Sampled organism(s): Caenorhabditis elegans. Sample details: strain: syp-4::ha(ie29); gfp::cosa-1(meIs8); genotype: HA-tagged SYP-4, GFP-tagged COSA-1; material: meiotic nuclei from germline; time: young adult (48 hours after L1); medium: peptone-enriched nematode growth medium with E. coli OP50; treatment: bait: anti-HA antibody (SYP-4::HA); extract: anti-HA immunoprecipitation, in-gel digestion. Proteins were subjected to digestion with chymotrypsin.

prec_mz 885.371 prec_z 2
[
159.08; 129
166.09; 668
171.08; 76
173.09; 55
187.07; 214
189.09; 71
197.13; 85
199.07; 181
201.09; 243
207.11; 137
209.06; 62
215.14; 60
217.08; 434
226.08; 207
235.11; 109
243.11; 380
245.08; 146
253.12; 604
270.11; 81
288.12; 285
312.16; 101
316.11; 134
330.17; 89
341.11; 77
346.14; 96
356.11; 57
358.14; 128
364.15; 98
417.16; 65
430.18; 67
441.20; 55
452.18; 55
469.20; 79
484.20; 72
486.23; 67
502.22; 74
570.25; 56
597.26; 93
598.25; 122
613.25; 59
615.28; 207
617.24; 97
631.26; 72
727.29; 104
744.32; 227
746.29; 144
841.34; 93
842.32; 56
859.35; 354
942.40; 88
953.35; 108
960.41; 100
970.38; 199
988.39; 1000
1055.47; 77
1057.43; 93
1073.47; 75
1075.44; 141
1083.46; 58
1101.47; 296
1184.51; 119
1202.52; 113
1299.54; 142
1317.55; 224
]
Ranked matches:
1) NQDKEEDELTDAESF - 99%
Modifications: none | Formula: C72H108N18O34 | Monoisotopic mass: 1768.7275 Da | Explained intensity: 84% | Taxon: Caenorhabditis elegans | Order not fixed by the main ion series: N1-Q2, A12-E13
Fragment ions: 166.09: y1, 253.12: y2, 243.11: b2, 358.14: b3, 486.23: b4, 615.28: b5, 744.32: b6, 859.35: b7, 430.18: b7^2, 988.39: b8, 1101.47: b9, 1202.52: b10, 1317.55: b11, 235.11: y2-H2O, 364.15: y3-H2O, 226.08: b2-NH3, 341.11: b3-NH3, 469.20: b4-NH3, 597.26: b5-H2O, 598.25: b5-NH3, 727.29: b6-NH3, 841.34: b7-H2O, 842.32: b7-NH3, 970.38: b8-H2O, 1083.46: b9-H2O, 1184.51: b10-H2O, 1299.54: b11-H2O, 1073.47: a9, 159.08: int. DA-CO, 173.09: int. AE-CO, 187.07: int. DA, 189.09: int. TD-CO, 197.13: int. LT-H2O, 199.07: int. TD-H2O, 201.09: int. AE, 215.14: int. LT, 217.08: int. TD, 245.08: int. ED, 270.11: int. TDA-H2O, 288.12: int. TDA, 312.16: int. LTD-H2O, 316.11: int. DAE, 330.17: int. LTD, 417.16: int. TDAE, 502.22: int. DKEE